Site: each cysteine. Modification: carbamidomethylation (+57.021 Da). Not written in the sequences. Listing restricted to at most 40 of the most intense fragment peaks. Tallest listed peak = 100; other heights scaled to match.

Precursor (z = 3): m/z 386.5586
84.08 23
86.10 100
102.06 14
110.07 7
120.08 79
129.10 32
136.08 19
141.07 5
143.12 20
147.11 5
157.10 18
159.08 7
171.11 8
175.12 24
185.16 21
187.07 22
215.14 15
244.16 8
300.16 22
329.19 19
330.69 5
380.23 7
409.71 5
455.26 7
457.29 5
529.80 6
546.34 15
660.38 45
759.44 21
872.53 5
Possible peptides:
1. VGEIVNGSVKR [99%]
Molecular formula: C49H88N16O16
Precursor mass error: -2.1 ppm
Bond coverage: 7 of 10
From protein: Transcription termination/antitermination protein NusA (nusA, A0A0H3C3M7)
Position in protein: 144-154
Taxon: Caulobacter vibrioides
Stretches of unproven order: G7-K10
Interpreted peaks:
| m/z | ion |
|---|---|
| 175.12 | y1+ |
| 546.34 | y5+ |
| 660.38 | y6+ |
| 330.69 | y6++ |
| 759.44 | y7+ |
| 380.23 | y7++ |
| 872.53 | y8+ |
| 529.80 | y10++ |
| 157.10 | b2+ |
| 129.10 | a2+ |
| 159.08 | int GE-CO |
| 187.07 | int GE |
| 300.16 | int GEI |
| 84.08 | immonium K-NH3 |
| 86.10 | immonium L/I |
| 102.06 | immonium E |

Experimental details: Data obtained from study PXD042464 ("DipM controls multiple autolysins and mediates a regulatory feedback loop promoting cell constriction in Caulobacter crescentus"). The sample is from Caulobacter vibrioides. The sample: strain: NA1000 derivative; material: cells; extract: anti-FLAG co-immunoprecipitation after formaldehyde crosslinking. Peptides were generated by digestion with trypsin. MS/MS on Q Exactive Plus, fragmentation by HCD.